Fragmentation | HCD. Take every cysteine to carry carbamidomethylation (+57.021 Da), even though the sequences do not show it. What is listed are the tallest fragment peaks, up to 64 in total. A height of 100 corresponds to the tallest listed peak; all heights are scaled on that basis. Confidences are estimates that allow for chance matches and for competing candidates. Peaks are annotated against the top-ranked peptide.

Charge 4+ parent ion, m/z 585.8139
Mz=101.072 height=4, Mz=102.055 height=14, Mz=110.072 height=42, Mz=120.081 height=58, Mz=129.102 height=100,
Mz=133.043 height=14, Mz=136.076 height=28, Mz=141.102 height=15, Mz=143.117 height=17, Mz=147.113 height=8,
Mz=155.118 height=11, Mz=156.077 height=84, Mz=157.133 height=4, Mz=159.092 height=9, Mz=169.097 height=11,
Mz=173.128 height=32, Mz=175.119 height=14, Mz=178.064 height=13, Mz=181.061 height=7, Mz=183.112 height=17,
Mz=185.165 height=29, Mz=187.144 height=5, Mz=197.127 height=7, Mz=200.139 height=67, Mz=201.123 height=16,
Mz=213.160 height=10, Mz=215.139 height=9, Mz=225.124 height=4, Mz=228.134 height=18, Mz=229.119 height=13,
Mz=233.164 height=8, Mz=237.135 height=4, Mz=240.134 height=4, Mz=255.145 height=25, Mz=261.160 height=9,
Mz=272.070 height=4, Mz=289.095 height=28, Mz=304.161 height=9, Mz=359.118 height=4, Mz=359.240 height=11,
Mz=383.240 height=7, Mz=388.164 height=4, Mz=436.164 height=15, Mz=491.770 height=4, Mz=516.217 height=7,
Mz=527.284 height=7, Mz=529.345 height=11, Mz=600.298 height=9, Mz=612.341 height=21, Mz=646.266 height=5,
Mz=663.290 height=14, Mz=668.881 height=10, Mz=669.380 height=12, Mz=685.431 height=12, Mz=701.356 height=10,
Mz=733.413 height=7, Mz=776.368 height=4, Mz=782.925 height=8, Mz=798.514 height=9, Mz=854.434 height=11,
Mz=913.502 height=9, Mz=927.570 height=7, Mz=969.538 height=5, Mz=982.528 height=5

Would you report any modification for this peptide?
No.

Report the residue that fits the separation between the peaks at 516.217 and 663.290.
That is a gap of 147.073, so it matches phenylalanine (F) (residue mass 147.068).

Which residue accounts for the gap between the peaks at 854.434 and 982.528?
For a gap of 128.094, the match is lysine (K), with residue mass 128.095.

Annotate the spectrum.
y1 = 156.077; y2 = 255.145; y3 = 383.240; y7 = 854.434; y8 = 982.528; y8(2+) = 491.770; y9(2+) = 527.284; y11(2+) = 612.341; y12(2+) = 668.881; y13(2+) = 733.413; y14(2+) = 782.925; b2 = 228.134; b3 = 388.164; b4 = 516.217; b5 = 663.290; b6 = 776.368; y2-H2O = 237.135; b5-NH3 = 646.266; a2 = 200.139; LV-CO internal = 185.165; VE-CO internal = 201.123; LV internal = 213.160; VE internal = 229.119; FL-CO internal = 233.164; FL internal = 261.160; CQ internal = 289.095; DDQ internal = 359.118; CQF internal = 436.164; Q immonium = 101.072; E immonium = 102.055; H immonium = 110.072; F immonium = 120.081; C(cam) immonium = 133.043; y12(2+) 13C = 669.380

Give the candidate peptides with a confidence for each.
* NICQFLVEIGLAKDDQLKVH, probability 99%